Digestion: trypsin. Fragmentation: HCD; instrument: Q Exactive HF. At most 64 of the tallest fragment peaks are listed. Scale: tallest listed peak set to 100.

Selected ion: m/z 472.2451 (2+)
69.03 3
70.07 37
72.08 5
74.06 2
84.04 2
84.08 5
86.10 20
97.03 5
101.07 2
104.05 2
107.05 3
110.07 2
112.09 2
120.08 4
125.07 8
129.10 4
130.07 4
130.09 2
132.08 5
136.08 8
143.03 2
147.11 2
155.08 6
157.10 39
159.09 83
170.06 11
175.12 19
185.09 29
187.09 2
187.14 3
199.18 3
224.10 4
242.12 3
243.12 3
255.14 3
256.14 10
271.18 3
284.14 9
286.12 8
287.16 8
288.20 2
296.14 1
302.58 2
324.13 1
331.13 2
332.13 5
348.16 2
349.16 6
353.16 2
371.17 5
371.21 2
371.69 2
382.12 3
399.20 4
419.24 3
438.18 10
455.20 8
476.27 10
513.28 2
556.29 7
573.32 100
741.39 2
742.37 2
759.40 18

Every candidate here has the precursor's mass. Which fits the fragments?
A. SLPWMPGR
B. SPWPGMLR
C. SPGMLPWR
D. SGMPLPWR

The answer is B, SPWPGMLR. Matched fragment ions of the b and y series: 1 for A, 9 for B, 4 for C and 1 for D.

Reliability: near certain
Interpreted peaks: 573.32 [y5], 159.09 [W immonium], 157.10 [a2], 70.07 [P immonium], 185.09 [b2], 86.10 [L/I immonium], 175.12 [y1], 759.40 [y6], 256.14 [int. PW-CO], 476.27 [y4], 284.14 [int. PW], 287.16 [y5^2+], 286.12 [int. PGM], 556.29 [y5-NH3], 155.08 [int. PG], 371.17 [b3], 399.20 [int. PGML], 271.18 [y2-NH3], 419.24 [y3], 112.09 [R-NH3 immonium], 288.20 [y2], 104.05 [M immonium], 742.37 [y6-NH3], 371.69 [y6-NH3^2+], 353.16 [b3-H2O]